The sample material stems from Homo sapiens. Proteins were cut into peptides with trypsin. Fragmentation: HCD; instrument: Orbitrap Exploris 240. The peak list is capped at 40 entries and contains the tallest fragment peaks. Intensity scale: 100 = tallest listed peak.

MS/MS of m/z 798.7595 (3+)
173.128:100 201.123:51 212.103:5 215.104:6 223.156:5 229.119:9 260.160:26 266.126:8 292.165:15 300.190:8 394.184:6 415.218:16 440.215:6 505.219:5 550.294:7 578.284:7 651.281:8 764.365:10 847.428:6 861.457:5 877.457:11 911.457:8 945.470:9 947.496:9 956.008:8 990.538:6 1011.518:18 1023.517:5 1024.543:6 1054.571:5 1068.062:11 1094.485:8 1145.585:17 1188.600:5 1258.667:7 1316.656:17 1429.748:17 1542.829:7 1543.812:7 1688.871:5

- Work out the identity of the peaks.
  173.128 is a2; 201.123 is b2; 212.103 is int PN; 215.104 is int VD; 229.119 is int LD; 260.160 is y2; 266.126 is int QH; 292.165 is int YK; 300.190 is b3; 394.184 is int QQH; 415.218 is b4; 440.215 is int PNLD; 578.284 is b5; 877.457 is y7-NH3; 947.496 is b16^2+; 990.538 is y16^2+; 1011.518 is b17^2+; 1023.517 is y8; 1068.062 is b18^2+; 1145.585 is b10; 1258.667 is b11

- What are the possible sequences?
  SIVDYKPNLDLLEQQHQLIQ (confidence 99%)

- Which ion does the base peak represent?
  The signal at m/z 173.128 corresponds to a2, namely the first 2 residues (SI), charge 1+, minus CO.

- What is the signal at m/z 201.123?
  The ion observed at m/z 201.123 is b2. It represents the first 2 residues (SI), charge 1+.